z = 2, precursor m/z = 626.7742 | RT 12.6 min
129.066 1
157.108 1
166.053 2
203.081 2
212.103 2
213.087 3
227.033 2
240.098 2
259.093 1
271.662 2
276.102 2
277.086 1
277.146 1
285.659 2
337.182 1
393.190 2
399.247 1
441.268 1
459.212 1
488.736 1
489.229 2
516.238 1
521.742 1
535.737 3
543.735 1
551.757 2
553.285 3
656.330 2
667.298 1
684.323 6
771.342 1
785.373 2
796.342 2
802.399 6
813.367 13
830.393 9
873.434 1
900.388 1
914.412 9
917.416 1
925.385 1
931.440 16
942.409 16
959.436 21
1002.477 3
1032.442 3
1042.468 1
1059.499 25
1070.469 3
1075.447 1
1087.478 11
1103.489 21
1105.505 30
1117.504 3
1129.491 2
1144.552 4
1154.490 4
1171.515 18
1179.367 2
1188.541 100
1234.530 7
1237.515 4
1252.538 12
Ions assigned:
- 166.053: y1 +M(ox)
- 441.268: b3 +RQR
- 285.659: b4++ +E
- 830.393: b6 +ME
- 959.436: b7 +E
- 276.102: y2-H2O
- 277.086: y2-NH3
- 1032.442: y8-CH4SO
- 553.285: b4-NH3
- 277.146: b4-NH3++
- 684.323: b5-NH3
- 813.367: b6-NH3
- 942.409: b7-NH3
- 1070.469: b8-NH3
- 535.737: b8-NH3++
- 802.399: a6
- 931.440: a7
- 1252.538: p
Peptide: RQREMEEQM(ox)
Assignment confidence: confident, 99%
Formula: C47H81N17O19S2; Theoretical neutral mass: 1251.5336 Da; Mass error: +0.2 ppm; Bonds covered: 5 of 8; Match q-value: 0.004; Source protein: Splicing factor, proline- and glutamine-rich (SFPQ, P23246); Position in protein: 581-589; Neutral mass: 1251.534 Da; Stretches of unproven order: R1-R3, M5-E6

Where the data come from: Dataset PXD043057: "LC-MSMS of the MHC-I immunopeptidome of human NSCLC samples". The sample was obtained from Homo sapiens. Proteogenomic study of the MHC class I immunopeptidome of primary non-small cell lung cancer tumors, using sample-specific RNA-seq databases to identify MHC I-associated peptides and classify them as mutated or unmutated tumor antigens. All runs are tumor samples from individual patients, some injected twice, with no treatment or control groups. Proteolytic digestion was not part of the sample preparation. Instrument for these spectra: orbitrap.